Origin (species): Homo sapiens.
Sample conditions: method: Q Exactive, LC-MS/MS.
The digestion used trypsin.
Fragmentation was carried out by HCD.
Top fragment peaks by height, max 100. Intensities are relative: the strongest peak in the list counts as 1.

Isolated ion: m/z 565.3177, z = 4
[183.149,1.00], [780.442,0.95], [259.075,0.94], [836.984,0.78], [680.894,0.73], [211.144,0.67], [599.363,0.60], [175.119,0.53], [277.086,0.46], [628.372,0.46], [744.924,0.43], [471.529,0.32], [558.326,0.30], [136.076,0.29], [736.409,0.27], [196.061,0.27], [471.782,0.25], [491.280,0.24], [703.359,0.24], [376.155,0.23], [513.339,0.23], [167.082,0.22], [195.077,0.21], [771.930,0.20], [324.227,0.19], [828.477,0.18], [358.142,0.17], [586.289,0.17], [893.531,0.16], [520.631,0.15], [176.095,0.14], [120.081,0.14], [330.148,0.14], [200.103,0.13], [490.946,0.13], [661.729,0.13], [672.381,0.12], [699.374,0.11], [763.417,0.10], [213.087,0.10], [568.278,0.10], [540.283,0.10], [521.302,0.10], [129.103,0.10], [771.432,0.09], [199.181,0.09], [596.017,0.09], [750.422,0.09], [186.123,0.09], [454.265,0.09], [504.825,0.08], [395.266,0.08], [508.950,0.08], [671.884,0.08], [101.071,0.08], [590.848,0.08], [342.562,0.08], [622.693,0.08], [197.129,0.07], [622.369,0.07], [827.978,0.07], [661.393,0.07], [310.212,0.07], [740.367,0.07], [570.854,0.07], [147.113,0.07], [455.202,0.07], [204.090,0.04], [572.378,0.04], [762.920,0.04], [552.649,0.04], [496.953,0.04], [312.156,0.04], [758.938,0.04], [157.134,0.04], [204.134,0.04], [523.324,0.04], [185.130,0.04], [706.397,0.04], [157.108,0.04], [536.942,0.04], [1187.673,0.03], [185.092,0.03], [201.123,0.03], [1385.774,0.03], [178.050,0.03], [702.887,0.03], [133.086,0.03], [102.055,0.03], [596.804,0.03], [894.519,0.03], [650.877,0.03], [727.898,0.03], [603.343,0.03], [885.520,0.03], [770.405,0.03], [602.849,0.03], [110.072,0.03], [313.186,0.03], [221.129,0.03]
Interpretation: EM[Oxidation]VPIIAQYGDVLVRNLRR
Probability correct: 99%
Modified residues: oxidation on M2 | Share of listed intensity explained: 78% | Backbone bonds with an ion: 11 of 18
Peak assignments: 101.07 immonium Q, 102.06 a1, 136.08 immonium Y, 157.11 y1-H2O, 157.13 int. IA-CO, 175.12 y1, 183.15 int. PI-CO, 185.13 int. IA, 197.13 int. VP, 200.10 int. AQ, 211.14 int. PI, 213.09 b2-CH4SO, 259.08 b2-H2O, 277.09 b2, 310.21 int. VPI, 312.16 b3-CH4SO, 313.19 int. IAQ, 324.23 int. PII, 342.56 y8+++, 358.14 b3-H2O, 376.16 b3, 395.27 int. PIIA, 454.27 y11+++, 455.20 b4-H2O, 471.53 y16++++, 471.78 y16++++ 13C, 496.95 y12+++, 504.83 y8-NH3++, 513.34 y8++, 520.63 y13+++, 523.32 int. PIIAQ, 558.33 y14+++, 568.28 b5-H2O, 570.85 y9++, 586.29 b5, 590.85 y10-NH3++, 596.02 y15+++, 599.36 y10++, 628.37 y16+++, 661.39 y17+++, 661.73 y17+++ 13C, 671.88 y11-H2O++, 672.38 y11-NH3++, 680.89 y11++, 699.37 b6, 736.41 y12-NH3++, 744.92 y12++, 770.41 b7, 771.43 y13-H2O++, 771.93 y13-NH3++, 780.44 y13++, 827.98 y14-H2O++, 828.48 y14-NH3++, 836.98 y14++, 893.53 y15++